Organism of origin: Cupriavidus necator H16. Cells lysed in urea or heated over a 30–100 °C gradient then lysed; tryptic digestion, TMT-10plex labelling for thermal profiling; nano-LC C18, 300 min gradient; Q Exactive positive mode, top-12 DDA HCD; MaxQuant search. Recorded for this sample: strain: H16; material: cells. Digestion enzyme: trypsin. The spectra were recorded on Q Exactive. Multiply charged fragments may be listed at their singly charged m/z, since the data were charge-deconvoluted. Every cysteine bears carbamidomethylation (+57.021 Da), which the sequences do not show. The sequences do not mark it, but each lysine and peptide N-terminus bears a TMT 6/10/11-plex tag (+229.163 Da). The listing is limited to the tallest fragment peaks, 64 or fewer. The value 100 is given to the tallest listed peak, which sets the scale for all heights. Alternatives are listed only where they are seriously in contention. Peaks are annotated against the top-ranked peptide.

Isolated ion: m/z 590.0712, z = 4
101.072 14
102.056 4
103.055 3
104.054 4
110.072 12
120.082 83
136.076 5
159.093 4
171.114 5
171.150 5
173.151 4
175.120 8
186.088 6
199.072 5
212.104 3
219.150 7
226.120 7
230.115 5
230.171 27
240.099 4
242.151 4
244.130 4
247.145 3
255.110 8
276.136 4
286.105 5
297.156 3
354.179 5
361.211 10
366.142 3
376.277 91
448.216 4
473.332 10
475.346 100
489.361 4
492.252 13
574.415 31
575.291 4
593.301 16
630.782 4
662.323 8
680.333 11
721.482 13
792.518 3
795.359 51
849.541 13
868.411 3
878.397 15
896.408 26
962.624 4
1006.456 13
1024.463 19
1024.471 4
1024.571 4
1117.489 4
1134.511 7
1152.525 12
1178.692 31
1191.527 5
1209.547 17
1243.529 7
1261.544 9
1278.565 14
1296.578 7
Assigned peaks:
y1 +K 376.277
y2 +V 475.346
y3 +V 574.415
y4 +F 721.482
y5 +A 792.518
y6 +G 849.541
y7 +I 962.624
b1 +M 361.211
b2 +M 492.252
b3 +T 593.301
b4 +S 680.333
b5 +D 795.359
b6 +T 896.408
b7 +Q 1024.463
b8 +Q 1152.525
b9 +G 1209.547
b10 +S 1296.578
b3-H2O 575.291
b4-H2O 662.323
b6-H2O 878.397
b7-H2O 1006.456
b8-H2O 1134.511
b9-H2O 1191.527
b10-H2O 1278.565
a6 868.411
int. IG 171.114
int. QG 186.088
int. TQ-H2O 212.104
int. FV-CO 219.150
int. GSV-H2O 226.120
int. TQ 230.115
int. IGA 242.151
int. GSV 244.130
int. FV 247.145
int. GAF 276.136
Imm-Q 101.072
Imm-M 104.054
Imm-F 120.082
tag ion 230.171
Candidates, best first:
- MMTSDTQQGSVIGAFVVK: near certain, 99%
Precursor error: +0.9 ppm; Cleavages seen: 17 of 17; From protein: ABC-type transporter, periplasmic component: HAAT family (H16_A3630, Q0K5N4); Organism: Cupriavidus necator; Residues the ladder does not order: none